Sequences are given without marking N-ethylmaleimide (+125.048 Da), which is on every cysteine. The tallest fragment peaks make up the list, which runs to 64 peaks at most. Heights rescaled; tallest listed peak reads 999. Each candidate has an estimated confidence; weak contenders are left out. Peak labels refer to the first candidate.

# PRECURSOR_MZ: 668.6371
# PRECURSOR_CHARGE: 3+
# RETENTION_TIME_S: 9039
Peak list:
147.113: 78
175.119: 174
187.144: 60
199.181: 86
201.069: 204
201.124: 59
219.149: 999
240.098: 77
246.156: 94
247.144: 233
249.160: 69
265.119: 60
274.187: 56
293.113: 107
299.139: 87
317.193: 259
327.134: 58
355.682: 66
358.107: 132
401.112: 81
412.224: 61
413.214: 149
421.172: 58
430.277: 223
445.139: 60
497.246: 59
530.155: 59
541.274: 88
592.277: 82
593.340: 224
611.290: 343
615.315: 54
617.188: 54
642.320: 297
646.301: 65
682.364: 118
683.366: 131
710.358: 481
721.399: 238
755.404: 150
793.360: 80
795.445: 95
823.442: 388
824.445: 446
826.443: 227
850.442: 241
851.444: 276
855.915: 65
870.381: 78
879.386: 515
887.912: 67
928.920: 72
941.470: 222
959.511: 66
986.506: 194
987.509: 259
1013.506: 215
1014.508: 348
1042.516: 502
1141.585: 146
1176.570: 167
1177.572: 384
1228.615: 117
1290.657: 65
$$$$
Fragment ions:
  147.113 y1
  413.214 y3
  541.274 y4
  642.320 y5
  755.404 y6
  826.443 y7
  941.470 y8
  1042.516 y9
  1141.585 y10
  1228.615 y11
  793.360 y13²⁺
  879.386 y15²⁺
  928.920 y16²⁺
  247.144 b2
  870.381 y15-H2O²⁺
  219.149 a2
  401.112 internal GDC
  445.139 internal CES
  530.155 internal GDCE
Candidates:
#1 FVGDCESVTDALTQHEK [0.99]
PTMs: only the fixed ones
Error: -2.4 ppm
Matched intensity: 37%
Bonds covered: 13 of 16
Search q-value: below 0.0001
Precursor neutral mass: 2002.889 Da

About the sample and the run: The sample is from Drosophila melanogaster. Experimental condition: strain: S2R+; material: cells; genotype: control knockdown (lacZ dsRNA). Cleaved with trypsin. Measured on Q Exactive Plus (HCD).